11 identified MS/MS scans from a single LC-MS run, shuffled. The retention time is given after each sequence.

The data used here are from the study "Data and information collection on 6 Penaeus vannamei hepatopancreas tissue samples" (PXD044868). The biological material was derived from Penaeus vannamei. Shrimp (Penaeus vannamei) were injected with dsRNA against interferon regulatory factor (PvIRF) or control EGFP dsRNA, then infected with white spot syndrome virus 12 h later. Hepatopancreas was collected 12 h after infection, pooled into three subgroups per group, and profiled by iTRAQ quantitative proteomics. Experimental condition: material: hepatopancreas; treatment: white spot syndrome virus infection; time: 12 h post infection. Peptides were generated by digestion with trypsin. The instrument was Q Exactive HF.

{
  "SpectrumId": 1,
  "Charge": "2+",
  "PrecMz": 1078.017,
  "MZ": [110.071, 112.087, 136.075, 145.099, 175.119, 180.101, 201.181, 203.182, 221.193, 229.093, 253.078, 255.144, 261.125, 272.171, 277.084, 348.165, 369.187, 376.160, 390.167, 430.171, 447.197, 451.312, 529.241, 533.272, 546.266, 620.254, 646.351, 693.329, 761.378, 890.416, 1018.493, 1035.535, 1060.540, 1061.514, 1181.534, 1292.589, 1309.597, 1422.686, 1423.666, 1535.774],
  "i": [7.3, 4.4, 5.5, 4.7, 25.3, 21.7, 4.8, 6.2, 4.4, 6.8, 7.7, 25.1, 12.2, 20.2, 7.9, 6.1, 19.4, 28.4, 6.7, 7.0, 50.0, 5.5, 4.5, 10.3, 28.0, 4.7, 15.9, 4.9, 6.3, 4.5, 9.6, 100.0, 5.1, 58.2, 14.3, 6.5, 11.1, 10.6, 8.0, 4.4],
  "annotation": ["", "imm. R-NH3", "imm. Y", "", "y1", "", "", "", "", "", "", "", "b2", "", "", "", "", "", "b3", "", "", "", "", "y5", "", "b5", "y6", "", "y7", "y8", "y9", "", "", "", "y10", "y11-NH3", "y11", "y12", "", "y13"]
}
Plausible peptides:
1. IM(+15.99)ETELLQYQEDLSAAER (0.99)
RT: 47.0 min

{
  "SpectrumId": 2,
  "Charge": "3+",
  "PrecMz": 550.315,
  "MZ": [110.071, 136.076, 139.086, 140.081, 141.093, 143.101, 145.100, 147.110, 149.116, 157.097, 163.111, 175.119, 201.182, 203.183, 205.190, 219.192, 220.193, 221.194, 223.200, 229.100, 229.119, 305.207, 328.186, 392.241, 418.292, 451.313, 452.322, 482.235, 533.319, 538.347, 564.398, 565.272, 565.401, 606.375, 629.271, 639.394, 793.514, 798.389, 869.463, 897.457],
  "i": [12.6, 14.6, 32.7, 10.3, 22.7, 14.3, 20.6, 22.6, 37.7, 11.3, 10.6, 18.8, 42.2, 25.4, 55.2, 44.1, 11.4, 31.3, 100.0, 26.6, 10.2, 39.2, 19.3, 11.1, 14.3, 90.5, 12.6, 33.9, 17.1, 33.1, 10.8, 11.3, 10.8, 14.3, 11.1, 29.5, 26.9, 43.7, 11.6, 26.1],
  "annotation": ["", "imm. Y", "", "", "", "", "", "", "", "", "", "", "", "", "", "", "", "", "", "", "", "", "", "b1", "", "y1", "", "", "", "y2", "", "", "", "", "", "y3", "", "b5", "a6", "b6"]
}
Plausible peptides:
1. (+304.21)-SYEGGVLTSK(+304.21) (0.99)
RT: 29.9 min

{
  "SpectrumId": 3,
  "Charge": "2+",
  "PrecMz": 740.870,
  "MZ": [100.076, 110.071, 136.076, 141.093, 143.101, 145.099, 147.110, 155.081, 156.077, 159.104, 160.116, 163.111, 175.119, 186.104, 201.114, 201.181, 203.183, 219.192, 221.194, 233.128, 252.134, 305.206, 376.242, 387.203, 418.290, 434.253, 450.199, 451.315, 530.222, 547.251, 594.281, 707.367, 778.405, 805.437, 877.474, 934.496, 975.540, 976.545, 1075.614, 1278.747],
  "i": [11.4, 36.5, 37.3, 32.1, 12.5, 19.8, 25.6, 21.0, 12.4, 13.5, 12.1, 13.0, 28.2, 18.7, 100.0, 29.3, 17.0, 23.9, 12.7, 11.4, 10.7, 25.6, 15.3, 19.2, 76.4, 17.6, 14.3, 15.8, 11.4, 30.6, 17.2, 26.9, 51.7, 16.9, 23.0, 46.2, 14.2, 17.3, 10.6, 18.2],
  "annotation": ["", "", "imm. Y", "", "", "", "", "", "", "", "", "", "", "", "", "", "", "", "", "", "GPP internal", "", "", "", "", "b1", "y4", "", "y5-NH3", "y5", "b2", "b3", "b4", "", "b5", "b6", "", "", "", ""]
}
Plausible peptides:
1. (+304.21)-EC(+57.02)LAVGPPYGN (0.99)
RT: 37.6 min

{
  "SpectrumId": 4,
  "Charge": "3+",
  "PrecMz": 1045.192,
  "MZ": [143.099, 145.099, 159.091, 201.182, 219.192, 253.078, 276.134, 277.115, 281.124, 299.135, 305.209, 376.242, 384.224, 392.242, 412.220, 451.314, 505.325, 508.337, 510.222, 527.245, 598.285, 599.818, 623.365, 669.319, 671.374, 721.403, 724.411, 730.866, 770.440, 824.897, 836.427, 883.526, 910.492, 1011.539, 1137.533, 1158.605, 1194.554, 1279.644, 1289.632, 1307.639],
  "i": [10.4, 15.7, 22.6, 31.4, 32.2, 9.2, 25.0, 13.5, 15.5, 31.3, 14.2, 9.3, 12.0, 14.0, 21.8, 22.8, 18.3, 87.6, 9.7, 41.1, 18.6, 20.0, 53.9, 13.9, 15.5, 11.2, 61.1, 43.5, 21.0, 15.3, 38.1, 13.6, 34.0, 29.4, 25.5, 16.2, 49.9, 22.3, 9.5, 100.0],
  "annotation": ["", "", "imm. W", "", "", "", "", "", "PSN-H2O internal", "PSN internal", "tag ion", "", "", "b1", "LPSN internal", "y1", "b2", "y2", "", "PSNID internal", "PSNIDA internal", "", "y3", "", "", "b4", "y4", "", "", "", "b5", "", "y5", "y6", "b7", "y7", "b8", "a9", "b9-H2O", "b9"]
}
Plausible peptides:
1. (+304.21)-SISEDWDGLPSNIDAAFTWTN(+0.98)GK(+304.21) (0.99)
RT: 54.8 min

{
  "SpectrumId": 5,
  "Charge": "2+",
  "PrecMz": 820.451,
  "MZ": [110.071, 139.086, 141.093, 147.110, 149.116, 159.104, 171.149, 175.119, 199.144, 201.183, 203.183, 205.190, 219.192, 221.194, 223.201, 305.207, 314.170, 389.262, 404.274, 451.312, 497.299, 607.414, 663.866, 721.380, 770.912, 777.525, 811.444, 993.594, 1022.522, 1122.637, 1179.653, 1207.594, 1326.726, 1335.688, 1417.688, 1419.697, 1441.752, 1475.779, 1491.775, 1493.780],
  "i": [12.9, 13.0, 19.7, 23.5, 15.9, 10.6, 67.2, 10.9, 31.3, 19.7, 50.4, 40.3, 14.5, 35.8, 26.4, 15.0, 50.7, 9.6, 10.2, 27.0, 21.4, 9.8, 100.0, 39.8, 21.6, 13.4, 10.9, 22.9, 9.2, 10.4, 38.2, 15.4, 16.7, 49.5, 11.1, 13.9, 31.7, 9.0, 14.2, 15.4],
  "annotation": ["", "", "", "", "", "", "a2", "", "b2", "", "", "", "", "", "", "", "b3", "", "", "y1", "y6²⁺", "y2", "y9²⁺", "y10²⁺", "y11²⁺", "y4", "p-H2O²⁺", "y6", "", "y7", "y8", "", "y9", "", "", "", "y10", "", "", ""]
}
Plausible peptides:
1. VVDFGESEAVRK(+304.21) (0.99)
RT: 29.2 min

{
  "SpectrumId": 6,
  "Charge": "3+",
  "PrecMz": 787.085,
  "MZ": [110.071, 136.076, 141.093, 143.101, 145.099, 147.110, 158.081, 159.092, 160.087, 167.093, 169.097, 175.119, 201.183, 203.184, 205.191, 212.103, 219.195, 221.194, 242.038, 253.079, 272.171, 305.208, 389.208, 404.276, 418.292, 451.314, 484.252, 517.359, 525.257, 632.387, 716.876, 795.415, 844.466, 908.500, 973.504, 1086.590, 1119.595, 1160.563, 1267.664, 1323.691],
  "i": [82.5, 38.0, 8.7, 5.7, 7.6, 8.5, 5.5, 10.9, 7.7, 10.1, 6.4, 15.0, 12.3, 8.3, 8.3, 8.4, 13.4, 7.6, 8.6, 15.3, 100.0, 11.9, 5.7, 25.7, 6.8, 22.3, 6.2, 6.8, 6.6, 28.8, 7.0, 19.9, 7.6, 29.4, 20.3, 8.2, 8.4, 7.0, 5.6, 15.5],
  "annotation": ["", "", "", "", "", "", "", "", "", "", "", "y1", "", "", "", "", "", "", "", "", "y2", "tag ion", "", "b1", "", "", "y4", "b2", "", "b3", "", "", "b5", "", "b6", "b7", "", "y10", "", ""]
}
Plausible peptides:
1. (+304.21)-VLDPDELLSFTQNVPDPR (0.99)
RT: 55.4 min

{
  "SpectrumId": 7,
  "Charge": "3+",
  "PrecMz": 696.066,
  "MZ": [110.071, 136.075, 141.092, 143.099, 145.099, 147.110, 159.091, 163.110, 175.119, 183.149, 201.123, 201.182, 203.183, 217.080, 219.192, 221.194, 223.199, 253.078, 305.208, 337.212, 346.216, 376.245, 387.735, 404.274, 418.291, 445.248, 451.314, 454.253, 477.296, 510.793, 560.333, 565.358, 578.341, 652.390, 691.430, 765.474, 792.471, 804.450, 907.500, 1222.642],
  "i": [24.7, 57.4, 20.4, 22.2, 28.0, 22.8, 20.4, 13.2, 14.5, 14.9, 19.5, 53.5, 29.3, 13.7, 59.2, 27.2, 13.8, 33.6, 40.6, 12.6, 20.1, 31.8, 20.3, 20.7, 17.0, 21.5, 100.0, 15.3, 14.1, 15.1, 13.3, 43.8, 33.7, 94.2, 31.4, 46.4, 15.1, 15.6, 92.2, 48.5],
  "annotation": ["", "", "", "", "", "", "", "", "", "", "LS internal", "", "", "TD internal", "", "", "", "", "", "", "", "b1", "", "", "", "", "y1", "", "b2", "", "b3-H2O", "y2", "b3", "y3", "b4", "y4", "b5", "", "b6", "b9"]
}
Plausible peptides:
1. (+304.21)-ATTITDLSDVLSNK(+304.21) (0.99)
RT: 51.0 min

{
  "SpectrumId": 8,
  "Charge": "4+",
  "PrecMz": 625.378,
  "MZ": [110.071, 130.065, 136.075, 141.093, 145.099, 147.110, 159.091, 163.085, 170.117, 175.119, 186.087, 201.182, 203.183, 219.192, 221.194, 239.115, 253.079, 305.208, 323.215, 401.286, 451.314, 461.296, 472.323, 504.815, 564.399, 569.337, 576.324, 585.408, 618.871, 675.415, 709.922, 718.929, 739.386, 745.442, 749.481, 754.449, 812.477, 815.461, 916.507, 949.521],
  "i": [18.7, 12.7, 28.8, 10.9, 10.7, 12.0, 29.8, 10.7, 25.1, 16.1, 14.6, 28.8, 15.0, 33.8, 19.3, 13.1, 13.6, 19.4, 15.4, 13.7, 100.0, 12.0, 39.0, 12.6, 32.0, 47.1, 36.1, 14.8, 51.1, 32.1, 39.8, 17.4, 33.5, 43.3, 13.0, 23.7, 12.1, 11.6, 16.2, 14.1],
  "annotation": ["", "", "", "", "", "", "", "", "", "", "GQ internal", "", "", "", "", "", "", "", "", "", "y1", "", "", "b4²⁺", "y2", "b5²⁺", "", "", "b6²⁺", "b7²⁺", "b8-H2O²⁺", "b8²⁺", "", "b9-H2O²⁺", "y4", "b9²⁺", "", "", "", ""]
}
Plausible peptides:
1. (+304.21)-AK(+304.21)AEEVISAIEGQIK(+304.21) (0.99)
RT: 53.1 min

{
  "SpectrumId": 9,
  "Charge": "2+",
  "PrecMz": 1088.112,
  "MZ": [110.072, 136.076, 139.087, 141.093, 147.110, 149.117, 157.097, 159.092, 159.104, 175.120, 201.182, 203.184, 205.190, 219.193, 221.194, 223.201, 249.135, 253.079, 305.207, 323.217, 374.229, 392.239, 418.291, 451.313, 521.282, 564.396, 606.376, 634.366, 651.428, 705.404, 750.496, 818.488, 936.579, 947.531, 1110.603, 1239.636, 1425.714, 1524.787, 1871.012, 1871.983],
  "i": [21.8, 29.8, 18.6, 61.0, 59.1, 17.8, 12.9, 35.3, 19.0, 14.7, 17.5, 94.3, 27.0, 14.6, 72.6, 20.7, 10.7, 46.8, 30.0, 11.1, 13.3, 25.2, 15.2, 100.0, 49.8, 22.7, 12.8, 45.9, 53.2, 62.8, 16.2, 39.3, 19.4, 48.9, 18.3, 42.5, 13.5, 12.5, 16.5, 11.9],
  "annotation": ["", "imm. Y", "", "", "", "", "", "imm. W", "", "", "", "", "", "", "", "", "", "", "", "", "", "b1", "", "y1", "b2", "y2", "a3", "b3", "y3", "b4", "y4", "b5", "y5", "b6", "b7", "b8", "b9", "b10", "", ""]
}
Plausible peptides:
1. (+304.21)-SELALEYEWVSIK(+304.21) (0.99)
RT: 53.6 min

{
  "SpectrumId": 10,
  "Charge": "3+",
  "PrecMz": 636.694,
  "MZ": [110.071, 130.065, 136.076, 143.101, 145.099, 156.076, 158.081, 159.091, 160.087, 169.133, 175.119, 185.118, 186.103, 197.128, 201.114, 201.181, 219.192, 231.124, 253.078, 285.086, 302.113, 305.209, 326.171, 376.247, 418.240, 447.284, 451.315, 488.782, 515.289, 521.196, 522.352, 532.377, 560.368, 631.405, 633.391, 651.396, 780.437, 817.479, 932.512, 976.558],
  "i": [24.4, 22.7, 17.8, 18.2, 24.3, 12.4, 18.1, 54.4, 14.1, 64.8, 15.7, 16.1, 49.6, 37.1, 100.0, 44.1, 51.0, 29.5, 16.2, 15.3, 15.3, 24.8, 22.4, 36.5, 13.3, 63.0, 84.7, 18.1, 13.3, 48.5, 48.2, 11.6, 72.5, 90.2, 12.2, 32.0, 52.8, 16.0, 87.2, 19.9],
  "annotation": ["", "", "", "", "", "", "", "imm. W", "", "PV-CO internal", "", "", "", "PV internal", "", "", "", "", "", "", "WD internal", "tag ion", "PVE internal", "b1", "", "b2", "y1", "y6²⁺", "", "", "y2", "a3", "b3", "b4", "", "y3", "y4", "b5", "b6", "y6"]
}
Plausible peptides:
1. (+304.21)-AAIAWDPVEEAK(+304.21) (0.99)
RT: 43.6 min

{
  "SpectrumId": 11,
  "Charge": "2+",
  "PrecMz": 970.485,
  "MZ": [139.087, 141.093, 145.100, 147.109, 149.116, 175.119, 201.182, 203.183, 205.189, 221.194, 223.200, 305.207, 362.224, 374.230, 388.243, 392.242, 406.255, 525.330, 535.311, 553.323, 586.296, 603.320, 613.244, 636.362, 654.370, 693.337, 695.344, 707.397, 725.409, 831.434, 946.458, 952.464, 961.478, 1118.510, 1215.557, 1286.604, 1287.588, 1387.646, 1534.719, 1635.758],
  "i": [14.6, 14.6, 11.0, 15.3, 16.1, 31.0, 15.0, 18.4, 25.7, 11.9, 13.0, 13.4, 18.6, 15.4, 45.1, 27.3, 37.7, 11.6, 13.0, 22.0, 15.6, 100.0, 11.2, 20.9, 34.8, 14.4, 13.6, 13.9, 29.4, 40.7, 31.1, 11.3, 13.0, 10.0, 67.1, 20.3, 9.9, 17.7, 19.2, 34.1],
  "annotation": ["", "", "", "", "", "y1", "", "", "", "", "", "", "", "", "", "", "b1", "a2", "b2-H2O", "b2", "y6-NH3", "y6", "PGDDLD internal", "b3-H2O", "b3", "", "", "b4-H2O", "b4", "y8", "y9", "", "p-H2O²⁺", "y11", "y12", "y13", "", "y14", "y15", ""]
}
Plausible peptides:
1. (+304.21)-TFTAPGDDLDQGTAAR (0.99)
RT: 33.6 min